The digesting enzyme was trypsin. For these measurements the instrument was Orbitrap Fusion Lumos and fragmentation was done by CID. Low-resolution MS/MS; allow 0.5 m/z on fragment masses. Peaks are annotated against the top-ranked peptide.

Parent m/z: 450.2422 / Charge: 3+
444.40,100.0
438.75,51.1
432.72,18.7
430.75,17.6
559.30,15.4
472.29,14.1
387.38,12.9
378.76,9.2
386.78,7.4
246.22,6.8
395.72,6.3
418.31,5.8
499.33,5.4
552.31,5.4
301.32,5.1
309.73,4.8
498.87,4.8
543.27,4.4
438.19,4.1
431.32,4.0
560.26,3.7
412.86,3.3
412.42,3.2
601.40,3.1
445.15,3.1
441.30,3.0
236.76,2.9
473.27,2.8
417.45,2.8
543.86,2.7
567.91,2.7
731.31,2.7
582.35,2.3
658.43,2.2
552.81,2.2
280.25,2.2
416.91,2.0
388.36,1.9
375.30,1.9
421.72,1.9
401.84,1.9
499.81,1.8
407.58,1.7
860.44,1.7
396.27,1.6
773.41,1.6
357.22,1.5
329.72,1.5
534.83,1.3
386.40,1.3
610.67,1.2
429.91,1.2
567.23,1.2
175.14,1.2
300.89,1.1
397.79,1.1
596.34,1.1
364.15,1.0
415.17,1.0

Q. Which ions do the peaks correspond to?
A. 246.22 -> y(2) +AR, 472.29 -> y(4) +PE, 236.76 -> y(4) 2+, 559.30 -> y(5) +S, 280.25 -> y(5) 2+, 731.31 -> y(7) +GD, 582.35 -> y(8) 2+ +K[TMTpro], 309.73 -> b(3) 2+ +QGK[TMTpro], 395.72 -> b(5) 2+ +GD, 438.75 -> b(6) 2+ +S, 552.31 -> b(8) 2+ +PE, 601.40 -> b(3)-NH3, 658.43 -> b(4)-NH3, 444.40 -> prec-H2O 3+, 473.27 -> y(4) M+1, 560.26 -> y(5) M+1

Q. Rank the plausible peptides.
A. QGK[TMTpro]GDSPEAR (confidence 99%)

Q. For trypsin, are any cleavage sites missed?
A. Missed cleavage count: 1; located after K3.

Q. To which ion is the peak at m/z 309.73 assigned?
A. m/z 309.73 is b(3) 2+: the first 3 residues (QGK), charge 2+.